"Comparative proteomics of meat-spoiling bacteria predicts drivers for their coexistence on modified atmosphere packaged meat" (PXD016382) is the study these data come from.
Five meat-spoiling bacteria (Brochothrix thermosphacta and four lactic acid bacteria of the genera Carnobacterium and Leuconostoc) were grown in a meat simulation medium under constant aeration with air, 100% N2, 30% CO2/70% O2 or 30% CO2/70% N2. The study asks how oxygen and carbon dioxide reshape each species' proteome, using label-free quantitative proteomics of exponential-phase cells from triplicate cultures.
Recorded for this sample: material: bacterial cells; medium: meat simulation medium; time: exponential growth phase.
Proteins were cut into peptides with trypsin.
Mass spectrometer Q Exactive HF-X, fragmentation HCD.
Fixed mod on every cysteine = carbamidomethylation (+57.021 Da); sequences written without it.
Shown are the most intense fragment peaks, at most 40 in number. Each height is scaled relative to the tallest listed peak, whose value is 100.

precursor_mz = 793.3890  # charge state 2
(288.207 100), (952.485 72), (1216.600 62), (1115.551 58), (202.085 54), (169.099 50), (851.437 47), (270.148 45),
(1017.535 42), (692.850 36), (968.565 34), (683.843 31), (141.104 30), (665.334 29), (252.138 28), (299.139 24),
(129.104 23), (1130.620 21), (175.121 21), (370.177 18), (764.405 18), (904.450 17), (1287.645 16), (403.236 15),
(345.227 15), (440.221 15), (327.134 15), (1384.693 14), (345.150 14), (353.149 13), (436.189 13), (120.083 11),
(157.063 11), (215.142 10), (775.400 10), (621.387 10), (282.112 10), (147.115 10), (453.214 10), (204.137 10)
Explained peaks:
175.12 y1 +R
288.21 y2 +I
403.24 y3 +D
665.33 y5 +FD
764.41 y6 +V
851.44 y7 +S
952.49 y8 +T
1115.55 y9 +Y
1216.60 y10 +T
1287.65 y11 +A
1384.69 y12 +P
692.85 y12^2
202.09 b2 +SN
299.14 b3 +P
370.18 b4 +A
683.84 y12-H2O^2
282.11 b3-NH3
353.15 b4-NH3
453.21 b5-H2O
141.10 internal PA-CO
169.10 internal PA
252.14 internal PAT-H2O
270.15 internal PAT
120.08 imm. F
Candidates:
1. SNPATYTSVFDDIR | 0.99
Share of listed intensity explained: 75%
Backbone bonds with an ion: 11 of 13
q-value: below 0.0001
Protein match: UvrABC system protein A (uvrA, A0A2R7ZYT8)
Organism: Carnobacterium divergens